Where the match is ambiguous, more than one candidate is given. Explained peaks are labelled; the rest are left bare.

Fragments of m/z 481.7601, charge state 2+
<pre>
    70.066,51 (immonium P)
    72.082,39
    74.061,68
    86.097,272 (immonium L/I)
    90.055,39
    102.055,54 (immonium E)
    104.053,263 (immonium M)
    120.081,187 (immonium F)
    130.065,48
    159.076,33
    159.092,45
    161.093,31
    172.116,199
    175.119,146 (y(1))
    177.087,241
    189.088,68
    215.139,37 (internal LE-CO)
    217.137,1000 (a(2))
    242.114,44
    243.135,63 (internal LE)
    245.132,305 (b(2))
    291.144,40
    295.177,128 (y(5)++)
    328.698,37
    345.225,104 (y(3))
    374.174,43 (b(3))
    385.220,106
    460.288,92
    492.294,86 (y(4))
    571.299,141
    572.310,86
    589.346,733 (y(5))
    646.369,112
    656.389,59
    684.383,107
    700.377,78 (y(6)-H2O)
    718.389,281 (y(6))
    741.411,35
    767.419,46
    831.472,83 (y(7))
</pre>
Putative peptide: MLEPFGIR
Match confidence: 99%
PTMs: none
Chemical formula: C44H71N11O11S
Calculated monoisotopic mass: 961.5055 Da
Intensity explained: 70%
Backbone bonds with an ion: 6 of 7
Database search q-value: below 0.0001
Protein match: Acetolactate synthase small subunit (ilvH, Q0RDI7)
Residues: 138-145
Observed mass: 961.506 Da

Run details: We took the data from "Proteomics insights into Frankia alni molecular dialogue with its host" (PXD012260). Biological source: Frankia alni ACN14a. Digestion of the proteins employed trypsin. Acquisition was done on Q Exactive.